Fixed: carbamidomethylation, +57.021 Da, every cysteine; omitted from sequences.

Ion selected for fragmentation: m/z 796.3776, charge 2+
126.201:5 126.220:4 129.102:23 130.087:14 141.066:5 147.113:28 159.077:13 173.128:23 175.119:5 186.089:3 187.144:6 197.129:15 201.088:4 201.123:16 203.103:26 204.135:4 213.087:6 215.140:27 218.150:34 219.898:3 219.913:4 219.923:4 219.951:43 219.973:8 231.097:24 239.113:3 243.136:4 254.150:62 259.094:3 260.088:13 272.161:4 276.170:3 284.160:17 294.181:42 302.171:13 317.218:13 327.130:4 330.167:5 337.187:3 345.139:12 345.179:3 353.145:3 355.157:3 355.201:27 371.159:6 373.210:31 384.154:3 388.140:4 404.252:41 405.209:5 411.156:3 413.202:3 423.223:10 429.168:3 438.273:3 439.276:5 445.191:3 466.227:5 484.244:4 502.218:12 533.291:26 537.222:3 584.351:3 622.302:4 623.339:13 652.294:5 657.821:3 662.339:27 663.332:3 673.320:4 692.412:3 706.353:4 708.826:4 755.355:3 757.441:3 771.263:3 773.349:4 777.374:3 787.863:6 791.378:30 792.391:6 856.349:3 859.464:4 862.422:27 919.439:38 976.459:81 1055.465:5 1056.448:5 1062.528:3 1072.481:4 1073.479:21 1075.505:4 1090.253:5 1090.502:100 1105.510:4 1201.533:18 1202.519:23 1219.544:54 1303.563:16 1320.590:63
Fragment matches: [(129.102, "y1-H2O"), (130.087, "y1-NH3"), (141.066, "b2-H2O"), (147.113, "y1"), (159.077, "b2"), (186.089, "internal GGA"), (187.144, "internal IT-CO"), (197.129, "internal IT-H2O"), (201.088, "internal AE"), (201.123, "y2-NH3"), (203.103, "internal TE-CO"), (213.087, "internal TE-H2O"), (215.140, "internal IT"), (218.150, "y2"), (231.097, "internal TE"), (254.150, "b3-H2O"), (259.094, "internal EE"), (272.161, "b3"), (284.160, "internal SIT-H2O"), (302.171, "internal SIT"), (317.218, "y3"), (327.130, "internal TEN-H2O"), (345.139, "internal TEN"), (355.201, "b4-H2O"), (373.210, "b4"), (404.252, "y4"), (445.191, "internal EESV"), (484.244, "b5-H2O"), (533.291, "y5"), (652.294, "y13-NH3++"), (662.339, "y6"), (673.320, "b7"), (708.826, "y14-NH3++"), (787.863, "p-NH3++"), (791.378, "y7"), (862.422, "y8"), (919.439, "y9"), (976.459, "y10"), (1072.481, "y11-H2O"), (1073.479, "y11-NH3"), (1090.502, "y11"), (1201.533, "y12-H2O"), (1202.519, "y12-NH3"), (1219.544, "y12"), (1303.563, "y13-NH3"), (1320.590, "y13")]
Best candidate: ASITENGGAEEESVAK (99%)
PTMs: none | Chemical formula: C64H106N18O29 | Monoisotopic mass: 1590.7373 Da | Share of listed intensity explained: 75% | Protein match: Anon1A4 (Df31, O16043) | Taxon: Drosophila melanogaster

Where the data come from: Biological source: Drosophila melanogaster. Dissected flight muscle (30 flies per sample) processed with iST kit (trypsin); peptides separated on 25 cm C18 nanoLC column, 100 min gradient; Q Exactive HF, data-dependent top-10 acquisition, label-free. Sample conditions: material: flight muscle. The proteins underwent trypsin digestion. Recorded with HCD fragmentation (instrument: Q Exactive HF).